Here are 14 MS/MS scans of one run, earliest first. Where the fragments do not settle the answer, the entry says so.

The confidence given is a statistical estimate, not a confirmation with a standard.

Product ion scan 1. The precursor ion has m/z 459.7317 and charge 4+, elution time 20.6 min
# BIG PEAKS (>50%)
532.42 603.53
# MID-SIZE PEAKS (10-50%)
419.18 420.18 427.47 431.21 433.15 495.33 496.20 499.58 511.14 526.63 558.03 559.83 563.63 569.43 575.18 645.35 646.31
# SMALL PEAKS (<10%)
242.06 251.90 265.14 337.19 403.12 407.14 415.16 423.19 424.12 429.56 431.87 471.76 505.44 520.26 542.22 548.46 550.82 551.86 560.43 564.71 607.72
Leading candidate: IQM[Oxidation]NQSEGKEKQPFR, high, 99%
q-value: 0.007
Fragment matches: y3 = 419.18, y8^2+ = 495.33, y9^2+ = 559.83, y10^2+ = 603.53, y13^3+ = 532.42, y14^3+ = 575.18, b2 = 242.06, b11^2+ = 645.35, b7-H2O^2+ = 415.16, y3 isotope = 420.18

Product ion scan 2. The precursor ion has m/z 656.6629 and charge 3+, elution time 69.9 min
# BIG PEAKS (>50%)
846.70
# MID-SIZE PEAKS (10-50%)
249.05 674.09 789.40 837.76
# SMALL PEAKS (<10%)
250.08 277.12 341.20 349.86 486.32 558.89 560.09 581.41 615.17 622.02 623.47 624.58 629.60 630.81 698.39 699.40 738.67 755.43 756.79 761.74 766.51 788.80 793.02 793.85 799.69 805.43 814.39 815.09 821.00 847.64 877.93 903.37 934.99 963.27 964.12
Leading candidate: YIDTEVENAINGVKQM[Oxidation]K, high, 99%
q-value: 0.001
Fragment matches: y11^2+ = 624.58, y12^2+ = 674.09, y13^2+ = 738.67, y14^2+ = 789.40, y15^2+ = 846.70, a2 = 249.05, b15^2+ or y15-H2O^2+ = 837.76

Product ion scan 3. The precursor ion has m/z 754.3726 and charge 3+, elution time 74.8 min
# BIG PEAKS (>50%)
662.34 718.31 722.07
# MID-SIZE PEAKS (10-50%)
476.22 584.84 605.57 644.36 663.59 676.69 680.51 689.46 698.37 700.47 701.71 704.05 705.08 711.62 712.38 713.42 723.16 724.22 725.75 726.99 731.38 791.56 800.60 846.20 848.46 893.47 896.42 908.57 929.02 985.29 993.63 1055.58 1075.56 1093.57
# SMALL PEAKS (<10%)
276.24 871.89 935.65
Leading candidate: IDHTNEVVFLGTSVSGEAETR, high, 99%
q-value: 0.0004; Species: Gallus gallus
Fragment matches: y2 = 276.24, y4 = 476.22, y6 = 662.34, y8 = 848.46, y9 = 935.65, y11 = 1093.57, y14^2+ = 726.99, b8 = 908.57, b9 = 1055.58, b10^2+ = 584.84, b15^2+ = 800.60, b17^2+ = 893.47, b18^2+ = 929.02, b19^2+ = 993.63, y6-H2O = 644.36, y7-H2O = 731.38, b13-H2O^2+ = 698.37, b15-H2O^2+ or b7-H2O = 791.56

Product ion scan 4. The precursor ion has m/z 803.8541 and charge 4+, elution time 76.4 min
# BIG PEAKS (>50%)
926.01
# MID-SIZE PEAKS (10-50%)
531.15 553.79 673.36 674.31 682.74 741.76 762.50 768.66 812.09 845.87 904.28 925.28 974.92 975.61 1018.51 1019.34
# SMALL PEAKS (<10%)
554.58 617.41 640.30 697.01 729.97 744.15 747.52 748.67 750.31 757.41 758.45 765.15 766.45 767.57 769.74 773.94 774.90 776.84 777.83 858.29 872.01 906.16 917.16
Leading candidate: KSDC[Carbamidomethyl]GEWQWSVC[Carbamidomethyl]VPTNGDC[Carbamidomethyl]GLGTREGTR, fairly high, 90%
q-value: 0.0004; Species: Gallus gallus
Fragment matches: y10^2+ = 553.79, y13^2+ = 697.01, y14^2+ = 747.52, y16^2+ = 845.87, y17^2+ = 925.28, y17^3+ = 617.41, y18^2+ = 974.92, y19^2+ = 1018.51, b12^2+ = 762.50, b13^2+ = 812.09, y7-H2O = 758.45, b5-NH3 or y15^3+ = 531.15

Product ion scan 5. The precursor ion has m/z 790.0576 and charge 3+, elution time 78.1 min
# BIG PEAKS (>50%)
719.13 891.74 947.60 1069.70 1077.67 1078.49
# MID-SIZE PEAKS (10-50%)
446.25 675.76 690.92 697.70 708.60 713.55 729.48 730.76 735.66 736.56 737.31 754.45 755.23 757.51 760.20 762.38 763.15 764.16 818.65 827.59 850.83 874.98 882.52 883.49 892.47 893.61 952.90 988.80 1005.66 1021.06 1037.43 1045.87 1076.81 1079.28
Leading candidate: TINFEKLTEWTNPNTM[Oxidation]EKR, fairly high, 90%
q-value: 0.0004
Fragment matches: y7 = 891.74, y8 = 1005.66, y14^2+ = 882.52, y17^2+ = 1077.67, y17^3+ = 719.13, b9 = 1076.81, b12-H2O^2+ = 730.76, y13^2+ or a7 = 818.65

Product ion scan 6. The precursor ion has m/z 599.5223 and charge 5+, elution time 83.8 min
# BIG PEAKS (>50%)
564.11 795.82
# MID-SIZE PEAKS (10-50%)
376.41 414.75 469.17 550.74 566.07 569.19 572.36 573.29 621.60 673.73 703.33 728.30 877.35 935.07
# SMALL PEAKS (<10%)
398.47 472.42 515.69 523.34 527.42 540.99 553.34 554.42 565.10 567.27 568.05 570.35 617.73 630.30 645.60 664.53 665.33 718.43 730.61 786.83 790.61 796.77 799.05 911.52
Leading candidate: IRPLTSLDHPQSPFYDPEGGSIKLVAR, fairly high, 90%
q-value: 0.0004; Species: Gallus gallus
Fragment matches: y11^2+ = 564.11, y12^2+ = 621.60, y13^2+ = 703.33, y13^3+ = 469.17, b10^2+ = 566.07, b11^2+ = 630.30, b12^2+ = 673.73, b14^2+ = 795.82, b15^2+ = 877.35, a5 = 553.34

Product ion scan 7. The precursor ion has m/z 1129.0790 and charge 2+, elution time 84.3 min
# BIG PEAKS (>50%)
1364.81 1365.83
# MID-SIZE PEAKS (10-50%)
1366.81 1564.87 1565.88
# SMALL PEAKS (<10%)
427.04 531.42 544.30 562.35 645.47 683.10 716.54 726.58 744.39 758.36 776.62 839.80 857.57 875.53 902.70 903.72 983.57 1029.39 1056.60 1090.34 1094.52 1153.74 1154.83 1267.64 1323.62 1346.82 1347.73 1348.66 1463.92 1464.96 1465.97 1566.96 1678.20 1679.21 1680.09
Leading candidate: EYTSVITVPNGGHWGKWGIR, fairly high, 90%
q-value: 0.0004; Species: Gallus gallus
Fragment matches: y4 = 531.42, y6 = 716.54, y7 = 902.70, y10 = 1153.74, y11 = 1267.64, y12 = 1364.81, y12^2+ = 683.10, y13 = 1463.92, y14 = 1564.87, y15^2+ = 839.80, y12-H2O = 1346.82, y12-NH3 = 1347.73, b5-H2O = 562.35, b7-H2O = 776.62, b8-H2O = 875.53, y10 isotope = 1154.83, y12-NH3 isotope = 1348.66, y12 isotope = 1365.83, y13 isotope = 1464.96, y14 isotope = 1565.88

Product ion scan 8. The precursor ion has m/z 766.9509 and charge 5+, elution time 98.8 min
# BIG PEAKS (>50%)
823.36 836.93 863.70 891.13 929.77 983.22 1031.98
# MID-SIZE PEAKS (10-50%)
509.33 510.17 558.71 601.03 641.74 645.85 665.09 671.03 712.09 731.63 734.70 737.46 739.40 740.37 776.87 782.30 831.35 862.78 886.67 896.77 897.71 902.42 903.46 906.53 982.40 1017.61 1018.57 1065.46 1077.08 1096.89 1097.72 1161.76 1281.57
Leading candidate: TPAIC[Carbamidomethyl]PVFC[Carbamidomethyl]DYYNPPDKHEWFYKPC[Carbamidomethyl]GAPC[Carbamidomethyl]LK, fairly high, 90%
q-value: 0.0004
Fragment matches: y8 = 902.42, y11^2+ = 671.03, y17^3+ = 712.09, y19^3+ = 782.30, y21^3+ = 891.13, y26^3+ = 1096.89, b7 = 739.40, b20^3+ = 831.35, y16^2+ or a9 = 1018.57, b7 isotope = 740.37, y8 isotope = 903.46

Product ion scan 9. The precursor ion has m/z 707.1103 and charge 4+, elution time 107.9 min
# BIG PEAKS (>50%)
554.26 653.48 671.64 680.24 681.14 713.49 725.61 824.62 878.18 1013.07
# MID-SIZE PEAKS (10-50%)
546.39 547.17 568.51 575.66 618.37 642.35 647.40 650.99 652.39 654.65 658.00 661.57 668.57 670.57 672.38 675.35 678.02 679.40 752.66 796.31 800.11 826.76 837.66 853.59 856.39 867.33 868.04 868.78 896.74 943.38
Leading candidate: SRVQC[Carbamidomethyl]VFDVSGTLPPEEASLVYFPK, fairly high, 90%
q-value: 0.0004; Species: Gallus gallus
Fragment matches: y4 = 554.26, y5 = 653.48, y7 = 853.59, y14^2+ = 796.31, y15^2+ = 824.62, y16^2+ = 868.04, b9^2+ = 546.39, b11^2+ = 618.37, b13^2+ = 725.61, y5 isotope = 654.65

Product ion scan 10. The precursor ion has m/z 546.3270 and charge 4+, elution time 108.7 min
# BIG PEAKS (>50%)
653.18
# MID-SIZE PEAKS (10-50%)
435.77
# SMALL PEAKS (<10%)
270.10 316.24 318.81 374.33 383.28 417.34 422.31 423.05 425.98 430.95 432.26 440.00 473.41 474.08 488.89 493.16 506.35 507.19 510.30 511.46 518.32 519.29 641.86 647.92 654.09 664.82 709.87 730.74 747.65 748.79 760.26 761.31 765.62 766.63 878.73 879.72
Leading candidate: IKLPVITIPEELFLKSEGR, fairly high, 90%
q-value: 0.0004; Species: Gallus gallus
Fragment matches: y11^2+ = 653.18, y11^3+ = 435.77, y12^2+ = 709.87, y12^3+ = 473.41, y13^2+ = 760.26, b7 = 765.62, b7^2+ = 383.28, b8 = 878.73, b8^2+ = 440.00, b7 isotope = 766.63, b8 isotope = 879.72

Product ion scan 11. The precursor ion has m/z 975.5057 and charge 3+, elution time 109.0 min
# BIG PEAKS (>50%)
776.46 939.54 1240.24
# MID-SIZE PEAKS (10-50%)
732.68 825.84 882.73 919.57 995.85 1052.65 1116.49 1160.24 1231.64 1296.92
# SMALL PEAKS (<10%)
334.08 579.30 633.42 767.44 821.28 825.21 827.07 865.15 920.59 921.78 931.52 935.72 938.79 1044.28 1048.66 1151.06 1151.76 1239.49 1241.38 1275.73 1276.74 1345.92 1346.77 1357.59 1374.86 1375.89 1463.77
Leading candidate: YAVIC[Carbamidomethyl]SQLLNLVSPTC[Carbamidomethyl]SVPKDGFVTR, high, 99%
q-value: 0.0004
Fragment matches: y8 = 919.57, y11^2+ = 633.42, y13 = 1463.77, y13^2+ = 732.68, y15^2+ = 825.84, y17^2+ = 938.79, y18^2+ = 995.85, y22^2+ = 1239.49, y24^2+ = 1345.92, b3 = 334.08, b8 = 935.72, b9 = 1048.66, b12 = 1374.86, a12 = 1346.77, y20^2+ or b20^2+ = 1116.49, b11 or b23^2+ = 1275.73, y8 isotope = 920.59

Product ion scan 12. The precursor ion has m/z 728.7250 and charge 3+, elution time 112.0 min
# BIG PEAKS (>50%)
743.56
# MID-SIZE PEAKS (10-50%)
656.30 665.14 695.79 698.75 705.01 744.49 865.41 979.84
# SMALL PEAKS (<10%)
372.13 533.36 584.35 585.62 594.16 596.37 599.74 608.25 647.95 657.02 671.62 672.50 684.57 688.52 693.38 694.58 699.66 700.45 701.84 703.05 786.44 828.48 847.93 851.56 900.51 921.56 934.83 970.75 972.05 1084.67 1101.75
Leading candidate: YSFNKNSFLINIPLPFGGR, fairly high, 90%
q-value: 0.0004; Species: Gallus gallus
Fragment matches: y5 = 533.36, y7 = 743.56, y9 = 970.75, b9 = 1101.75, b10^2+ = 608.25, b11^2+ = 665.14, b11-H2O^2+ or b11-NH3^2+ = 656.30, y7 isotope = 744.49

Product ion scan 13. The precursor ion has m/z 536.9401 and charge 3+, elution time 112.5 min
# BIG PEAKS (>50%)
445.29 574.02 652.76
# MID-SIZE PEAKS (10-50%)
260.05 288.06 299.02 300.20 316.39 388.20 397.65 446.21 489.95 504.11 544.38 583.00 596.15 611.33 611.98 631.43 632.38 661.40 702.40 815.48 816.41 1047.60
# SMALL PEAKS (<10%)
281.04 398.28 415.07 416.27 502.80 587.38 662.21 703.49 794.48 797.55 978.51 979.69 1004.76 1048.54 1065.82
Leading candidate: TWLWDLYSVGPSGK, high, 99%
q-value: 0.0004; Species: Gallus gallus
Fragment matches: y4 = 388.20, y5 = 445.29, y6 = 544.38, y7 = 631.43, y7^2+ = 316.39, y8 = 794.48, y8^2+ = 397.65, y12^2+ = 661.40, b2 = 288.06, b4 = 587.38, b5 = 702.40, b6 = 815.48, b7 = 978.51, b7^2+ = 489.95, b9^2+ = 583.00, b10^2+ = 611.33, y10-H2O^2+ = 502.80, b6-H2O = 797.55, b8-H2O = 1047.60, b9-H2O^2+ = 574.02, y5 isotope = 446.21, y7 isotope = 632.38, b6 isotope = 816.41, b7 isotope = 979.69, b8-H2O isotope = 1048.54

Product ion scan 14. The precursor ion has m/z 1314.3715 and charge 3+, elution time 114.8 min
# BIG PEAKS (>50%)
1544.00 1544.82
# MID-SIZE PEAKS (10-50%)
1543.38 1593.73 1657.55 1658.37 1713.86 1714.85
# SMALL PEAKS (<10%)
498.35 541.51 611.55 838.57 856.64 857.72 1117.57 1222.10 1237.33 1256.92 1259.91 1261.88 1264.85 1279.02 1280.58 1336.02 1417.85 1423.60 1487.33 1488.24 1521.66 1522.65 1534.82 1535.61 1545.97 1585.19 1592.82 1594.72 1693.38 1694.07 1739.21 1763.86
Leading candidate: SIDTVIKVPGVTLYYQGLRVPFTLPLGPSSSSYETR, low, 60%; or something unlisted, low, 40%
Fragment matches: y12 = 1280.58, y28^2+ = 1543.38, y29^2+ = 1592.82, y31^2+ = 1713.86, b8 = 856.64, b5-H2O = 498.35, b8-H2O = 838.57, b8 isotope = 857.72

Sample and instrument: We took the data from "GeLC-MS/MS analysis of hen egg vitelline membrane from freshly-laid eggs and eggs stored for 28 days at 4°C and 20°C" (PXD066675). The biological source of the sample is Gallus gallus. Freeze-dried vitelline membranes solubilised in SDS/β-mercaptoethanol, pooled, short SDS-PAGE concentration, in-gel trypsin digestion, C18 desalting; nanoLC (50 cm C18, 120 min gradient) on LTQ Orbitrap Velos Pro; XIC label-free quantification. The sample: strain: Lohmann Tradition laying hens; material: egg vitelline membrane; time: 0 days (freshly laid); treatment: none (freshly laid). enzyme=trypsin. Mass spectrometer used: LTQ Orbitrap Velos. The fragment scans are low resolution (about ±0.5 m/z).